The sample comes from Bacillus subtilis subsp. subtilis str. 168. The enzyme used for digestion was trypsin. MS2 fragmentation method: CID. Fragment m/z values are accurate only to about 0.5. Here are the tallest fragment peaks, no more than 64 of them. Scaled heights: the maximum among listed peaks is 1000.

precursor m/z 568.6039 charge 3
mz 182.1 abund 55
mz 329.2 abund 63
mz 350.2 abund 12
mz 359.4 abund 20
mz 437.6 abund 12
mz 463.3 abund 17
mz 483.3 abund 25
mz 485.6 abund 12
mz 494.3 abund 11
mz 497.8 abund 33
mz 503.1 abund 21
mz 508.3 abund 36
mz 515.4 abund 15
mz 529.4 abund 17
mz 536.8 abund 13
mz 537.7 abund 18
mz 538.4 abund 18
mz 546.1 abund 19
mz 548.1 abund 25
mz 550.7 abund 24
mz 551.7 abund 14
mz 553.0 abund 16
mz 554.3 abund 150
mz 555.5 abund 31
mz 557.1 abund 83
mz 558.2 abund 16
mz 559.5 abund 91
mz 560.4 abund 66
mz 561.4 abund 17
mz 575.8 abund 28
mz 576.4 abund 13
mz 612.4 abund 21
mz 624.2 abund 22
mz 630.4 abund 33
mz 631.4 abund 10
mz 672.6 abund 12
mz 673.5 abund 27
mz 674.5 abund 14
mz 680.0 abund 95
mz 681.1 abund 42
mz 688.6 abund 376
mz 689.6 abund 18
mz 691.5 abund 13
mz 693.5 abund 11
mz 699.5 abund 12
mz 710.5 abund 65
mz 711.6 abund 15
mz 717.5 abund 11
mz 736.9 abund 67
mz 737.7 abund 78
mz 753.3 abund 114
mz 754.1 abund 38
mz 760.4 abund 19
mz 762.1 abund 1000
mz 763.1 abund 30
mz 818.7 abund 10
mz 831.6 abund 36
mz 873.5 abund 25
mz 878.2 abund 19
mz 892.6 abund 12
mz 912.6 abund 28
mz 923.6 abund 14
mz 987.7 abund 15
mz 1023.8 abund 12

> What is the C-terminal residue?
Y, tyrosine.

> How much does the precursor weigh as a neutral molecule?
Result 1702.790 Da; calc: (m/z − 1.00728) × 3.

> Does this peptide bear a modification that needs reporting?
Nope.

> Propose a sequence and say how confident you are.
HTPFFSNYRPQFY
Posterior probability: 0.99
Lower-ranked matches: -

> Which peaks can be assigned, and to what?
762.1 [b12(2+)], 688.6 [b11(2+)], 554.3 [y4], 753.3 [b12-18(2+) or b12-17(2+)], 710.5 [y5], 329.2 [y2], 182.1 [y1], 831.6 [b7], 497.8 [b8(2+)], 630.4 [b5], 555.5 [y4 M+1], 575.8 [b9(2+)], 483.3 [b4], 873.5 [y6], 612.4 [b5-18], 711.6 [y5 M+1], 631.4 [b5 M+1]